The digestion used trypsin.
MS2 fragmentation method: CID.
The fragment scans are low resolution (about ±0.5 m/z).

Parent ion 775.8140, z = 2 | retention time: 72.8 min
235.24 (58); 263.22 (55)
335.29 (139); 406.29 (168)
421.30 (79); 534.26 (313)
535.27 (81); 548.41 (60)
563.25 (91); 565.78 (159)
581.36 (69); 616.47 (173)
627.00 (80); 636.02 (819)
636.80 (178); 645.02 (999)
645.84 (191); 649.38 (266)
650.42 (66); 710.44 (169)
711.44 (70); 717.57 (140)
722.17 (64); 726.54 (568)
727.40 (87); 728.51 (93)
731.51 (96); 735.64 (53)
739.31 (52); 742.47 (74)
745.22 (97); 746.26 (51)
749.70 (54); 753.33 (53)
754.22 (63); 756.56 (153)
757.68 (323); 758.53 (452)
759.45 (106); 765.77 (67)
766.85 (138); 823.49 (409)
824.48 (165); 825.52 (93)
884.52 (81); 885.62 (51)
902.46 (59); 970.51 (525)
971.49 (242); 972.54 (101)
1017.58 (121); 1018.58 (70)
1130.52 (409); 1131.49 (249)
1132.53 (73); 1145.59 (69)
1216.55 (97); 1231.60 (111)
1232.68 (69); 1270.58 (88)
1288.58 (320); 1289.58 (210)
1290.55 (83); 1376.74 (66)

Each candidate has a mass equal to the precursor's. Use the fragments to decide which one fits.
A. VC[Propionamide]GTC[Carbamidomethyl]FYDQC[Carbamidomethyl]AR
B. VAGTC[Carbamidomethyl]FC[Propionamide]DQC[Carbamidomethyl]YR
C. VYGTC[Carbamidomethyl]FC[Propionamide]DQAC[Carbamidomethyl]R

Select C (VYGTC[Carbamidomethyl]FC[Propionamide]DQAC[Carbamidomethyl]R). b and y ion matches: 9 for A, 3 for B and 22 for C.

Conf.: probable, 90%
Peak annotations:
| m/z | ion |
|---|---|
| 235.24 | a2 |
| 263.22 | b2 |
| 335.29 | y2 |
| 406.29 | y3 |
| 421.30 | b4 |
| 534.26 | y4 |
| 535.27 | y4 isotope |
| 563.25 | b5-H2O |
| 565.78 | y8++ |
| 581.36 | b5 |
| 616.47 | y9++ |
| 636.02 | y10-H2O++ |
| 645.02 | y10++ |
| 649.38 | y5 |
| 650.42 | y5 isotope |
| 710.44 | b6-H2O |
| 711.44 | b6-H2O isotope |
| 717.57 | y11-H2O++ |
| 726.54 | y11++ |
| 728.51 | b6 |
| 766.85 | precursor-H2O++ |
| 823.49 | y6 |
| 824.48 | y6 isotope |
| 884.52 | b7-H2O |
| 885.62 | b7-H2O isotope |
| 902.46 | b7 |
| 970.51 | y7 |
| 971.49 | y7 isotope |
| 1017.58 | b8 |
| 1018.58 | b8 isotope |
| 1130.52 | y8 |
| 1131.49 | y8 isotope |
| 1145.59 | b9 |
| 1216.55 | b10 |
| 1231.60 | y9 |
| 1232.68 | y9 isotope |
| 1270.58 | y10-H2O |
| 1288.58 | y10 |
| 1289.58 | y10 isotope |
| 1376.74 | b11 |